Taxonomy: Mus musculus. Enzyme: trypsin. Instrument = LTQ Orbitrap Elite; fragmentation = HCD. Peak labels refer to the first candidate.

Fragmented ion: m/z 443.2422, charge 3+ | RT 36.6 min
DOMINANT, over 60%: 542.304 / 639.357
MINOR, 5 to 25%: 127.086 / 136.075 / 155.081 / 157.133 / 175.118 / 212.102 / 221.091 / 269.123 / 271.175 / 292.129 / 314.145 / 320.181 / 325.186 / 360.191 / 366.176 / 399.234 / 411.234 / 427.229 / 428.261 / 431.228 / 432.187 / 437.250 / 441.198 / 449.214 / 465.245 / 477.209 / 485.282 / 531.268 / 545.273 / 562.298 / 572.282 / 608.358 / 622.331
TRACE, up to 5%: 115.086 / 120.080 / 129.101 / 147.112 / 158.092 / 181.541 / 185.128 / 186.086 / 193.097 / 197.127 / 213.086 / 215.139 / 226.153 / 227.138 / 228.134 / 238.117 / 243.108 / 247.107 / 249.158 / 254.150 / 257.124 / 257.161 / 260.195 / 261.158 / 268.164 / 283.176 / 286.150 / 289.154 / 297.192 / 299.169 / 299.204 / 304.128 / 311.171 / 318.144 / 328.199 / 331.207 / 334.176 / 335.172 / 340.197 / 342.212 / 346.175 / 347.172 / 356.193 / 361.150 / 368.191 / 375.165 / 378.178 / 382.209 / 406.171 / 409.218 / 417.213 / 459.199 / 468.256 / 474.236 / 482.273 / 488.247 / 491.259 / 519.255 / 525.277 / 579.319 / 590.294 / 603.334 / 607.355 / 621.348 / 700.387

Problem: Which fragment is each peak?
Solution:
ion	m/z
int. PG-CO	127.086
imm. Y	136.075
int. PG	155.081
y1-NH3	158.092
y1	175.118
int. AGG	186.086
a2	193.097
int. VP	197.127
int. PGG	212.102
b2	221.091
int. GGL	228.134
int. VPG	254.150
int. GAAG	257.124
y2-NH3	257.161
int. GGPG	269.123
b3	292.129
int. AGGL	299.169
int. VPGG	311.171
y7(2+)	320.181
y3	331.207
int. PGGPG	366.176
y4-NH3	411.234
y4	428.261
a6	449.214
b6-H2O	459.199
int. PGGPGV	465.245
y5-NH3	468.256
b6	477.209
y5	485.282
y6-NH3	525.277
y6	542.304
a7	562.298
b7-H2O	572.282
b7	590.294
y7-NH3	622.331
y7	639.357

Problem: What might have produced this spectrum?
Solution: YGAAGGLVPGGPGVR
Assignment confidence: 99%

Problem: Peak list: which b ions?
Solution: b2, b3, b6 and b7.

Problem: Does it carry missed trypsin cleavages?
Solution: None were missed.

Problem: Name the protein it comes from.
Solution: Elastin (Eln, P54320), residues 372 to 386; number of other genes with the same peptide: 1.